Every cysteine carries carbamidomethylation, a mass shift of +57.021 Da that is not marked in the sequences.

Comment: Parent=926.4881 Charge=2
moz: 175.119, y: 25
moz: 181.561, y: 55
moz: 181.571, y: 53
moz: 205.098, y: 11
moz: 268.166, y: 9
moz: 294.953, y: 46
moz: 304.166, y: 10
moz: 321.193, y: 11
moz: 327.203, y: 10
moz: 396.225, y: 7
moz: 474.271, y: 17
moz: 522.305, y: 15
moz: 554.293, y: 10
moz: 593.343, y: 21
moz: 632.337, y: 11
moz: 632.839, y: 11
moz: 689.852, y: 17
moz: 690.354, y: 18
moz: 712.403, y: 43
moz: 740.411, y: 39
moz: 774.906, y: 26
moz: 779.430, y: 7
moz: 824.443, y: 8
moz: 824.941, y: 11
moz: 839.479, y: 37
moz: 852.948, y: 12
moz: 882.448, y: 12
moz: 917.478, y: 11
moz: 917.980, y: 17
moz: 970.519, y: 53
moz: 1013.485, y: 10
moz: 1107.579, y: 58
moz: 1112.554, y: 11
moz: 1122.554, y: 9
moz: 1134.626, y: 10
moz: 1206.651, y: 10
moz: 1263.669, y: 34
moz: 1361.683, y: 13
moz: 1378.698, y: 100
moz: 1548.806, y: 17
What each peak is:
y1 +R: 175.12
y4 +SFI: 522.31
y5 +A: 593.34
y6 +F: 740.41
y7 +V: 839.48
y8 +M: 970.52
y9 +H: 1107.58
y9++: 554.29
y10 +V: 1206.65
y11 +G: 1263.67
y11++: 632.34
y13 +K(+43.01)N: 1548.81
y13++: 774.91
y14++ +V: 824.44
y15++ +G: 852.95
b2 +FG: 205.10
b3 +V: 304.17
p-H2O++: 917.48
p-NH3++: 917.98
y11++ isotope: 632.84
y14++ isotope: 824.94
Candidate: FGVK(+43.01)NGVHMVFASFIR (90%)
PTMs: carbamylation on K4
Monoisotopic mass: 1850.9614 Da
Mass error: +0.1 ppm
Cleavages seen: 12 of 15
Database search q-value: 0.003
From protein: Pyruvate kinase 1 (CDC19, P00549)
Protein positions: 201-216
Protein's organism: Saccharomyces cerevisiae
Neutral mass: 1850.962 Da
Stretches of unproven order: K4-N5, S13-I15

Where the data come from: Origin (species): Saccharomyces cerevisiae. The sample: material: cells; medium: medium lacking leucine and uracil. The peptides result from digestion with trypsin. Instrument: Orbitrap Eclipse; fragmentation: HCD.